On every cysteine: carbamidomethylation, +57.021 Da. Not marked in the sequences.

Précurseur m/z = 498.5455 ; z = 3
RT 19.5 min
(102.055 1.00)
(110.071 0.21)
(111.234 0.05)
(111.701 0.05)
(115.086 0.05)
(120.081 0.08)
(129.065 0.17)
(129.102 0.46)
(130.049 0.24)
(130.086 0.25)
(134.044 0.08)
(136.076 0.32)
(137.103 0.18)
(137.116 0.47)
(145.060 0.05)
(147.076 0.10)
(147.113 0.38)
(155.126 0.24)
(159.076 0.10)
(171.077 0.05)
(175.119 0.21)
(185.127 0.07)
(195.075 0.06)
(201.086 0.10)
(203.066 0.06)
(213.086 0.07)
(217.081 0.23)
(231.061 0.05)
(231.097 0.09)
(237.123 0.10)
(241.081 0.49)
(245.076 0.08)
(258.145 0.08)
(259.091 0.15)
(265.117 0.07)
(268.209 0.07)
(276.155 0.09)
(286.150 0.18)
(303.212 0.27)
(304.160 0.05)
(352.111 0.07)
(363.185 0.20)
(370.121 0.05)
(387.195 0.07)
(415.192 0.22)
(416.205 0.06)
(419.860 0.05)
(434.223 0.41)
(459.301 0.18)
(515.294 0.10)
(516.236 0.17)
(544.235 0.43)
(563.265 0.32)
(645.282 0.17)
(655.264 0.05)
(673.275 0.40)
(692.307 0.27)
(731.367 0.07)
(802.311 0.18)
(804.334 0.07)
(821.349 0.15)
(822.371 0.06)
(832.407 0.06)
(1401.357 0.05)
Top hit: REEEEEEEASEK
Probability: 99%
Mods: none
Chemical formula: C58H92N16O30
Bond coverage: 10 of 11
Source protein: Pre-mRNA-splicing factor ATP-dependent RNA helicase DHX16 (DHX16, O60231)
Residues: 132-143
Protein's organism: Homo sapiens
Measured neutral mass: 1492.615 Da
Peaks accounted for:
(102.055 1.00) immonium E
(110.071 0.21) n/a
(111.234 0.05) n/a
(111.701 0.05) n/a
(115.086 0.05) n/a
(120.081 0.08) n/a
(129.065 0.17) n/a
(129.102 0.46) y(1)-H2O
(130.049 0.24) n/a
(130.086 0.25) y(1)-NH3
(134.044 0.08) n/a
(136.076 0.32) n/a
(137.103 0.18) n/a
(137.116 0.47) n/a
(145.060 0.05) n/a
(147.076 0.10) n/a
(147.113 0.38) y(1)
(155.126 0.24) n/a
(159.076 0.10) n/a
(171.077 0.05) n/a
(175.119 0.21) n/a
(185.127 0.07) n/a
(195.075 0.06) n/a
(201.086 0.10) n/a
(203.066 0.06) n/a
(213.086 0.07) n/a
(217.081 0.23) n/a
(231.061 0.05) n/a
(231.097 0.09) n/a
(237.123 0.10) n/a
(241.081 0.49) n/a
(245.076 0.08) n/a
(258.145 0.08) y(2)-H2O
(259.091 0.15) n/a
(265.117 0.07) n/a
(268.209 0.07) n/a
(276.155 0.09) y(2)
(286.150 0.18) b(2)
(303.212 0.27) n/a
(304.160 0.05) n/a
(352.111 0.07) n/a
(363.185 0.20) y(3)
(370.121 0.05) n/a
(387.195 0.07) a(3)
(415.192 0.22) b(3)
(416.205 0.06) n/a
(419.860 0.05) n/a
(434.223 0.41) y(4)
(459.301 0.18) n/a
(515.294 0.10) n/a
(516.236 0.17) a(4)
(544.235 0.43) b(4)
(563.265 0.32) y(5)
(645.282 0.17) a(5)
(655.264 0.05) b(5)-H2O
(673.275 0.40) b(5)
(692.307 0.27) y(6)
(731.367 0.07) n/a
(802.311 0.18) b(6)
(804.334 0.07) n/a
(821.349 0.15) y(7)
(822.371 0.06) n/a
(832.407 0.06) n/a
(1401.357 0.05) n/a

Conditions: Species sampled: Homo sapiens. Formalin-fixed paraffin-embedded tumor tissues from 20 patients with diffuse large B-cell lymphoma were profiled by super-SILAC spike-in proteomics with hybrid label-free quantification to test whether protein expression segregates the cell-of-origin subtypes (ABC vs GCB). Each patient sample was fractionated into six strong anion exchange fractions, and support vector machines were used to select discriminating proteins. The sample: material: formalin-fixed paraffin-embedded tumor tissue; clinical group: diffuse large B-cell lymphoma; mixed: patient tumor and super-SILAC cell line standard; extract: tryptic peptides, strong anion exchange fractionation. Proteolysis was carried out with trypsin. Fragmentation was done with HCD.